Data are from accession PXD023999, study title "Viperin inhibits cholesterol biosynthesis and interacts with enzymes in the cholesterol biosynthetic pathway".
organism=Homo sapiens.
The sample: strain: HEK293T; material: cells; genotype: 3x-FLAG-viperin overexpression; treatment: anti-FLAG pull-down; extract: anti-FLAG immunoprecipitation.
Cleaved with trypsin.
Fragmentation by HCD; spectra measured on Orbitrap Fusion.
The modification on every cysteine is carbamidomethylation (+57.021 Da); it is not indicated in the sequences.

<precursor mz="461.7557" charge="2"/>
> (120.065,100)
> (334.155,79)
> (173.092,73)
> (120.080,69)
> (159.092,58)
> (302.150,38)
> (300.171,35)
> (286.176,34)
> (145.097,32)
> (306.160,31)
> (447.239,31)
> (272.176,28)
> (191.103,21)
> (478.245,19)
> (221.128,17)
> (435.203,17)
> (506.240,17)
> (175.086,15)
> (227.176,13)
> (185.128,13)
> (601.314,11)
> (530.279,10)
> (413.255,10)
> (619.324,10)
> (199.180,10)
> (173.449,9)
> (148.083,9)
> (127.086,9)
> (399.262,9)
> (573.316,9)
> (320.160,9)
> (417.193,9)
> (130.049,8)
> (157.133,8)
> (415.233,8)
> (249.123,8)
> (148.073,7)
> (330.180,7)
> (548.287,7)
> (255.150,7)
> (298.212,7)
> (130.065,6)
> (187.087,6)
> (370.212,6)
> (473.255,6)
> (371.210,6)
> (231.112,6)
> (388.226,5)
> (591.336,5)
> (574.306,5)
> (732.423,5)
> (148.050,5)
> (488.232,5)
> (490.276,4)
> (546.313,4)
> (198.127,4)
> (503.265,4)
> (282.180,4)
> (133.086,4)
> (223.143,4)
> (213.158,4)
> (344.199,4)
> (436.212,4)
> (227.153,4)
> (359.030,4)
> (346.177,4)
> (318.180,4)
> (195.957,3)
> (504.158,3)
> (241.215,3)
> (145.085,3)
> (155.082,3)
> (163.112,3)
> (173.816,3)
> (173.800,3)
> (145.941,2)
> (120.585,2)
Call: ATFWLLAT
Confidence: very high, 98%
Formula: C46H67N9O11
Share of listed intensity explained: 78%
Bonds covered: 6 of 7
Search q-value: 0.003
Organism: Homo sapiens
Neutral mass: 921.497 Da
Interpreted peaks:
y1	120.07
imm. F	120.08
a2	145.10
b2-H2O	155.08
internal LA-CO	157.13
imm. W	159.09
b2	173.09
internal LA	185.13
y2	191.10
internal LL-CO	199.18
internal TF-CO	221.13
internal LL	227.18
internal TF-H2O	231.11
internal TF	249.12
internal WL-CO	272.18
y3-H2O	286.18
internal LLA	298.21
internal WL	300.17
b3-H2O	302.15
internal FW-CO	306.16
b3	320.16
internal FW	334.16
y4-H2O	399.26
internal WLL	413.26
internal TFW-H2O	417.19
internal TFW	435.20
internal FWL	447.24
a4	478.25
b4-H2O	488.23
b4	506.24
internal TFWL	548.29
b5-H2O	601.31
b5	619.32